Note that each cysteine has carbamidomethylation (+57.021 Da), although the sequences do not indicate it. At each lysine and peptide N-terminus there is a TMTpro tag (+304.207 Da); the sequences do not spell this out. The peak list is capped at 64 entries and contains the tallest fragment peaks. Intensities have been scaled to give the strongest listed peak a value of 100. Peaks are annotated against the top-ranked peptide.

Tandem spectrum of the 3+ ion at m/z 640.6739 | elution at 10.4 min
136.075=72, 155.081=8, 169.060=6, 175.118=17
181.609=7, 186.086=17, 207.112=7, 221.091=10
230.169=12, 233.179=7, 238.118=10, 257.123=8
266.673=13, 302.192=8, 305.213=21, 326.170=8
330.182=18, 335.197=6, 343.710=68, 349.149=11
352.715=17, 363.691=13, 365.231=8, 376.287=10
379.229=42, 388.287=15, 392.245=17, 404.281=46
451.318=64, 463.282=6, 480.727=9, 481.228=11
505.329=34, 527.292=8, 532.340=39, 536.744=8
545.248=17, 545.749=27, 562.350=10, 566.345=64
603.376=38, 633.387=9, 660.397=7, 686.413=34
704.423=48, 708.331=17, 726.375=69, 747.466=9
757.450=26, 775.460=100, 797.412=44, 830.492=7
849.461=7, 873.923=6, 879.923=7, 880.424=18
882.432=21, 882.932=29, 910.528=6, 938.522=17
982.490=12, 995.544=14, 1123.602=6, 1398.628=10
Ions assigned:
y1+ +K	451.318
y2+ +D	566.345
y3+ +C	726.375
y3++	363.691
y4+ +A	797.412
y6+ +GQ	982.490
b1+ +V	404.281
b2+ +Q	532.340
b3+ +A	603.376
b4+ +T	704.423
b5+ +A	775.460
b6+ +Y	938.522
b7+ +G	995.544
b8+ +Q	1123.602
b4-H2O+	686.413
b5-H2O+	757.450
a1+	376.287
a5+	747.466
a6+	910.528
int GQ	186.086
int YG	221.091
int GQA	257.123
int YGQ	349.149
imm Y	136.075
cleaved tag	305.213
Candidate sequences:
#1 VQATAYGQACDK 0.99
Molecular formula: C70[13C]14H136N18[15N]4O26S; Calculated mass: 1919.0068 Da; Precursor error: -3.6 ppm; Intensity explained: 59%; Species: Homo sapiens; Peptide ends: one end was not made by the enzyme; Order not shown by the fragments: none

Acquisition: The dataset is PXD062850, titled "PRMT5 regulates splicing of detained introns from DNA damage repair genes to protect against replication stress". Species of origin: Homo sapiens. The study asks why Merkel cell carcinoma cells are sensitive to PRMT5 inhibition. Cells were treated with a PRMT5 inhibitor for 4, 8 or 12 days and profiled by multiplexed TMT proteomics, alongside CRISPR screening and transcriptome analysis of detained intron splicing. Recorded for this sample: material: Merkel cell carcinoma cells. The proteins had been digested by trypsin. Instrument: Orbitrap Eclipse, HCD.